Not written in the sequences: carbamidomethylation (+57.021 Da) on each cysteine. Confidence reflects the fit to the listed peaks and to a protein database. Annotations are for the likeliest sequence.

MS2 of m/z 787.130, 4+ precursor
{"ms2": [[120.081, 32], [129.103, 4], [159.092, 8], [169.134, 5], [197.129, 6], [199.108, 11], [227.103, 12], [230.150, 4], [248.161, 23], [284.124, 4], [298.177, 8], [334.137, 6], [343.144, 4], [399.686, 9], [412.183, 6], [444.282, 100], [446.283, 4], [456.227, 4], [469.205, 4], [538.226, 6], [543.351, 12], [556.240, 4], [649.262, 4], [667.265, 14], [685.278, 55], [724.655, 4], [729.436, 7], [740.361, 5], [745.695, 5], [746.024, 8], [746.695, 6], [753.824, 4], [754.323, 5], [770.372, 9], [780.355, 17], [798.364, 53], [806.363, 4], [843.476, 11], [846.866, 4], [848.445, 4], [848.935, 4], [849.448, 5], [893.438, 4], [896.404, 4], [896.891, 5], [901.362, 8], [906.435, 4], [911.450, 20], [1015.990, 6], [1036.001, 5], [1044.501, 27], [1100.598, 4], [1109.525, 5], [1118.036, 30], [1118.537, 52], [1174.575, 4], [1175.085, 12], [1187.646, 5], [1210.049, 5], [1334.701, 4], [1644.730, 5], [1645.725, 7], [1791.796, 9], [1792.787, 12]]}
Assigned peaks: 120.081: immonium F | 129.103: y(1)-H2O | 159.092: immonium W | 169.134: VP-CO internal | 197.129: VP internal | 199.108: a(2) | 227.103: b(2) | 230.150: y(2)-H2O | 248.161: y(2) | 284.124: b(3) | 298.177: PVT internal | 412.183: b(5) | 444.282: y(4) | 469.205: b(6) | 538.226: b(7)-H2O | 543.351: y(5) | 556.240: b(7) | 667.265: b(8)-H2O | 685.278: b(8) | 729.436: y(6) | 745.695: y(20)+++ | 746.024: y(20)+++ 13C | 770.372: a(9) | 780.355: b(9)-H2O | 798.364: b(9) | 806.363: b(24)+++ | 843.476: y(7) | 848.445: y(15)++ | 893.438: b(10)-H2O | 911.450: b(10) | 1015.990: y(18)++ | 1036.001: y(19)-NH3++ | 1044.501: y(19)++ | 1100.598: y(10) | 1109.525: y(20)-NH3++ | 1118.036: y(20)++ | 1118.537: y(20)++ 13C | 1174.575: y(21)++ | 1175.085: y(21)++ 13C | 1187.646: y(11) | 1334.701: y(12)
Suggested sequence: PEGGAGSELIFGGYDHSHFSGSLNWVPVTK (prob. 0.99)
Mods: none; Chemical formula: C143H205N37O44; Theoretical neutral mass: 3144.4941 Da; Bonds covered: 19 of 29; Taxon: Homo sapiens

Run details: Sample: Homo sapiens. Note that fragmentation was by HCD.